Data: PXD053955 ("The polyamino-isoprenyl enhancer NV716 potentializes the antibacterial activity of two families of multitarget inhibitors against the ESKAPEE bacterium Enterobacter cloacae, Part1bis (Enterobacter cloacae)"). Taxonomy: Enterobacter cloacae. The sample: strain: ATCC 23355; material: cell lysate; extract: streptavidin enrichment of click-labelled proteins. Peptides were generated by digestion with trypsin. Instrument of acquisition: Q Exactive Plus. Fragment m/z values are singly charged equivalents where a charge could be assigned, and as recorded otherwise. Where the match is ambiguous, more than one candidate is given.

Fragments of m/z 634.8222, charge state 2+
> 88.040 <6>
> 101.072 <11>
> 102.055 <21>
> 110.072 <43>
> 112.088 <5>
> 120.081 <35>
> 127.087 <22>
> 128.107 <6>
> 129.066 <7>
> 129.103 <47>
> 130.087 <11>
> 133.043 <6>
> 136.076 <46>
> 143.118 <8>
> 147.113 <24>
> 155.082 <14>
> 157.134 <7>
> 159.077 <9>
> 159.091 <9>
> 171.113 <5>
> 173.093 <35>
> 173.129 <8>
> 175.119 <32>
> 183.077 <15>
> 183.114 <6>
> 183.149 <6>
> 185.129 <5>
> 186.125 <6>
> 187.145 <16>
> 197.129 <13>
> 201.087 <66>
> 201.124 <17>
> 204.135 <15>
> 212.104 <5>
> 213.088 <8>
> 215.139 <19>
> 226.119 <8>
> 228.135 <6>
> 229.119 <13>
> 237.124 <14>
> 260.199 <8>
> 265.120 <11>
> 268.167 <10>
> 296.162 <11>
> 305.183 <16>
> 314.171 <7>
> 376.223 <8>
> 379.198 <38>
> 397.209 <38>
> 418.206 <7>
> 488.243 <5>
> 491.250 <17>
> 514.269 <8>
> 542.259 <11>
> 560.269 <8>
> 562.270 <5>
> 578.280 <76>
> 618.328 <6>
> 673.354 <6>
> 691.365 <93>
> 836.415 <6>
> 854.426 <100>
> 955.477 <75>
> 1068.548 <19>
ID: EALTYLSDATGK
Match confidence: very high
PTMs: none
Chemical formula: C55H89N13O21
Share of listed intensity explained: 72%
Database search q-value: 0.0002
Observed mass: 1267.630 Da
Annotation: 147.113 [y1], 204.135 [y2], 305.183 [y3], 376.223 [y4], 491.250 [y5], 854.426 [y8], 955.477 [y9], 1068.548 [y10], 201.087 [b2], 314.171 [b3], 578.280 [b5], 691.365 [b6], 129.103 [y1-18], 130.087 [y1-17], 186.125 [y2-18], 836.415 [y8-18], 183.077 [b2-18], 296.162 [b3-18], 397.209 [b4-18], 560.269 [b5-18], 673.354 [b6-18], 102.055 [a1], 173.093 [a2], 157.134 [internal-AL-28], 159.077 [internal-TG], 173.129 [internal-LS-28], 183.114 [internal-LS-18], 185.129 [internal-AL], 187.145 [internal-LT-28], 197.129 [internal-LT-18], 201.124 [internal-LS], 215.139 [internal-LT], 237.124 [internal-TY-28], 265.120 [internal-TY], 88.040 [Imm-D], 136.076 [Imm-Y]